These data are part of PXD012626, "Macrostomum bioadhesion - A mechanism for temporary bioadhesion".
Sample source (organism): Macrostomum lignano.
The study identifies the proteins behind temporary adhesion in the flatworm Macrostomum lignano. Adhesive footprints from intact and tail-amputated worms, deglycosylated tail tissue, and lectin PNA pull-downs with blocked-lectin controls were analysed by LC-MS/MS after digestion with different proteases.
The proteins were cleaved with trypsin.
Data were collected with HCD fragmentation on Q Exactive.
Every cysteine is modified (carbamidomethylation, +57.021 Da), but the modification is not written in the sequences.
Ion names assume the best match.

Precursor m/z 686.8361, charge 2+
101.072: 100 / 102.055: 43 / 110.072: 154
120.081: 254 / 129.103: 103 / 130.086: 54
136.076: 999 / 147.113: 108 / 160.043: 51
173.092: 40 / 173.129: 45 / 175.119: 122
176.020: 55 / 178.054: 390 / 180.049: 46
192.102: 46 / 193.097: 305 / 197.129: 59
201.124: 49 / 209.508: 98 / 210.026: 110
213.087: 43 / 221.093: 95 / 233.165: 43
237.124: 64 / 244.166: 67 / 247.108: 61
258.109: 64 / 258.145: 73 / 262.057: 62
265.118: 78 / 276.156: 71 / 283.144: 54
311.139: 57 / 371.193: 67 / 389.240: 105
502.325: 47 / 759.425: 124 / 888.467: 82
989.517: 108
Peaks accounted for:
immonium E	102.055
y1-H2O+	129.103
y1-NH3+	130.086
immonium Y	136.076
y1+	147.113
a2+	193.097
b2+	221.093
internal YT-CO	237.124
internal YT-H2O	247.108
internal EGA	258.109
y2-H2O+	258.145
internal YT	265.118
y2+	276.156
internal GAEI	371.193
y3+	389.240
y4+	502.325
y7+	759.425
y8+	888.467
y9+	989.517
Proposed sequence: GYYTEGAEIIEK
Assignment confidence: firm
Elemental formula: C62H93N13O22
Precursor error: +1.3 ppm
Share of listed intensity explained: 58%
Bond coverage: 8 of 11
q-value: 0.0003
Order not fixed by the main ion series: G1-Y2, G6-E8